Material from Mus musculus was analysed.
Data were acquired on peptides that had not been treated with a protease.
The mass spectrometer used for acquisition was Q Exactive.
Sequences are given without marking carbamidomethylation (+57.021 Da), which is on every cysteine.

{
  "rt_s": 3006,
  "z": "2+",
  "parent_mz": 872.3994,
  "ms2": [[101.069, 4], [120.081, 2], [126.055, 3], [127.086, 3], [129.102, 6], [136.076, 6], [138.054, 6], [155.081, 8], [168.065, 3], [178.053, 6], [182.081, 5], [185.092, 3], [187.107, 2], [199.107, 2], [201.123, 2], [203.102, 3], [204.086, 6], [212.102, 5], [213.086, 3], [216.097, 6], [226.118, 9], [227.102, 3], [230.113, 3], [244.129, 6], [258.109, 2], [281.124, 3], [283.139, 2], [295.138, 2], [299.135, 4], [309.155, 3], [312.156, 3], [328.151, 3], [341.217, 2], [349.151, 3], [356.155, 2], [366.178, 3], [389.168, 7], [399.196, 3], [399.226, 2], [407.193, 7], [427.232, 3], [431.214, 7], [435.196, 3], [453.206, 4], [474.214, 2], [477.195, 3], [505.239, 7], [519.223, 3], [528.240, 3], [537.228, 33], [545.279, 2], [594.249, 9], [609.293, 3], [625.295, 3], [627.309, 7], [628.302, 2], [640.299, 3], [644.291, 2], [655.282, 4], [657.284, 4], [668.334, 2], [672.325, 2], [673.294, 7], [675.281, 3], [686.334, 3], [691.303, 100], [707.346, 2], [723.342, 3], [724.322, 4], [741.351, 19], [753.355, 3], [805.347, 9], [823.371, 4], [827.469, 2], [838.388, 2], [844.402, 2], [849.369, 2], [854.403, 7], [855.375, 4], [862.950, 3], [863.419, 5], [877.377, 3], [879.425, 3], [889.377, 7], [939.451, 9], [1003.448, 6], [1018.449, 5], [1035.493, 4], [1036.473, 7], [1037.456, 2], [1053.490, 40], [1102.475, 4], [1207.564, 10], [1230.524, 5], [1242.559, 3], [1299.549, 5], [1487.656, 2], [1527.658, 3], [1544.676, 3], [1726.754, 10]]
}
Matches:
* GPGSKAENPTNPGPGGSGY | 0.99
Chemical formula: C73H110N22O28
Calculated monoisotopic mass: 1742.7860 Da
Observed mass: 1742.784 Da
Identified fragments: {"y1": 182.08, "y6": 537.23, "y7": 594.25, "y8": 691.30, "y9": 805.35, "y11": 1003.45, "y15^2": 723.34, "b2": 155.08, "b3": 212.10, "b4": 299.14, "b5": 427.23, "b7": 627.31, "b8": 741.35, "b10": 939.45, "b11": 1053.49, "b13": 1207.56, "b17^2": 753.36, "y6-H2O": 519.22, "y8-H2O": 673.29, "y10-NH3": 889.38, "y14-H2O": 1299.55, "b4-H2O": 281.12, "b7-H2O": 609.29, "b8-NH3": 724.32, "b11-H2O": 1035.49, "b11-NH3": 1036.47, "b15-H2O^2": 672.33, "a2": 127.09, "internal-PT": 199.11, "internal-TN": 216.10, "internal-PGPG": 309.16, "internal-PGGSG": 356.16, "internal-NPGP": 366.18, "internal-PGPGGS": 453.21, "imm(Y)": 136.08}